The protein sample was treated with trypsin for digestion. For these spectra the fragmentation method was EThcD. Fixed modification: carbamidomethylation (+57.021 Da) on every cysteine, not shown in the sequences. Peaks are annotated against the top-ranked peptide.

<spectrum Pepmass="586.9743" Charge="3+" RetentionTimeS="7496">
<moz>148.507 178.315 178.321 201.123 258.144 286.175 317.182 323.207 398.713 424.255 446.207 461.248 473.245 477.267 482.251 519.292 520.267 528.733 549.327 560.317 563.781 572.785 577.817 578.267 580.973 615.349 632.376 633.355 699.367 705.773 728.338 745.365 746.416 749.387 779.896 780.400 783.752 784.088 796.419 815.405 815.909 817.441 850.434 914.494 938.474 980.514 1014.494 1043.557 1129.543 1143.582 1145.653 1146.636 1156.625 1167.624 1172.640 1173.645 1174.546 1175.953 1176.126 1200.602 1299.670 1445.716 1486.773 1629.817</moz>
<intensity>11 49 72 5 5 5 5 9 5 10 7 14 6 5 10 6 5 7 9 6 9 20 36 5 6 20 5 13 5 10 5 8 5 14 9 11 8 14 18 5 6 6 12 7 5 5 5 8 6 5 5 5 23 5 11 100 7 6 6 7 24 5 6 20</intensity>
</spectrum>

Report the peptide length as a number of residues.
The peptide has 17 residues.

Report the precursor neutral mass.
1757.901 Da, found by subtracting 1.00728 from the m/z and multiplying the difference by 3.

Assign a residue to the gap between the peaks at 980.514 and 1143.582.
Measured gap 163.068 versus residue mass 163.063: a match to tyrosine (Y).

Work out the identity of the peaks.
201.123 (b2), 286.175 (int VSV), 317.182 (y7 2+), 398.713 (y8 2+), 461.248 (z5), 477.267 (y5), 519.292 (c5), 520.267 (y15 3+), 560.317 (z6), 563.781 (y11-H2O 2+), 572.785 (y11 2+), 580.973 (parent-H2O 3+), 615.349 (b6), 632.376 (c6), 633.355 (y7), 746.416 (c7), 779.896 (y15 2+), 780.400 (z8), 796.419 (y8), 815.405 (z16 2+), 815.909 (z16 2+ isotope), 980.514 (c9), 1014.494 (z10), 1129.543 (z11+H), 1143.582 (c10), 1200.602 (c11), 1299.670 (c12), 1445.716 (z14), 1629.817 (c16)

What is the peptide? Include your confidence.
ISPFGLNSFYGVSVSGK (confidence 99%)